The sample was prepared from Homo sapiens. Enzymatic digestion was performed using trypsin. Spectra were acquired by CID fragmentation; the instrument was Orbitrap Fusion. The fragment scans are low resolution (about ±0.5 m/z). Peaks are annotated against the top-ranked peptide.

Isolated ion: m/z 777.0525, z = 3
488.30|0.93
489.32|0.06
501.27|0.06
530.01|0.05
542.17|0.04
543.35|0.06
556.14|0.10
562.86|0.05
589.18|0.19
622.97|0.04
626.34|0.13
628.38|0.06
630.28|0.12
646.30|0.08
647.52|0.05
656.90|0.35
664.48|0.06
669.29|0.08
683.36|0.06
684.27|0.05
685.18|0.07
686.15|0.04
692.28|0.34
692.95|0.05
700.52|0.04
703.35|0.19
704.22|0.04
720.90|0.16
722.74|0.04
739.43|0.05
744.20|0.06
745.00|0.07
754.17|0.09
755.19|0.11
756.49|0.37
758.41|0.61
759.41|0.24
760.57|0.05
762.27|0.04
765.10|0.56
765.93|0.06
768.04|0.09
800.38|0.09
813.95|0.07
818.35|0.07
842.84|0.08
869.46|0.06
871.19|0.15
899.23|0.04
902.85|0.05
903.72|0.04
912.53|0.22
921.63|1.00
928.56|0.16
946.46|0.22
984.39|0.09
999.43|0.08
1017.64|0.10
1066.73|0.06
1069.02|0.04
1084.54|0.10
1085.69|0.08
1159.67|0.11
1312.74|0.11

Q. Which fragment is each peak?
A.
488.30  y4
489.32  y4 13C
501.27  b3
589.18  y5
622.97  y13^2
628.38  y6-H2O
630.28  b4
646.30  y6
656.90  b10^2
692.28  b11^2
703.35  y7
704.22  y7 13C
720.90  b12^2
756.49  b13^2
758.41  b5
759.41  b5 13C
800.38  y8-H2O
813.95  b14^2
818.35  y8
842.84  b15^2
871.19  b16^2
912.53  b17-H2O^2
921.63  b17^2
946.46  y10
984.39  b7
999.43  y11-H2O
1312.74  b10

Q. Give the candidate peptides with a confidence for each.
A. [TMT6plex]-SALEQPETGK[Acetyl]AGADGGTPTDR
Match probability: 99%

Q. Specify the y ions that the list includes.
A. y4, y5, y6, y7, y8, y10 and y13.

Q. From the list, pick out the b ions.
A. b3, b4, b5, b7, b10, b11, b12, b13, b14, b15, b16 and b17.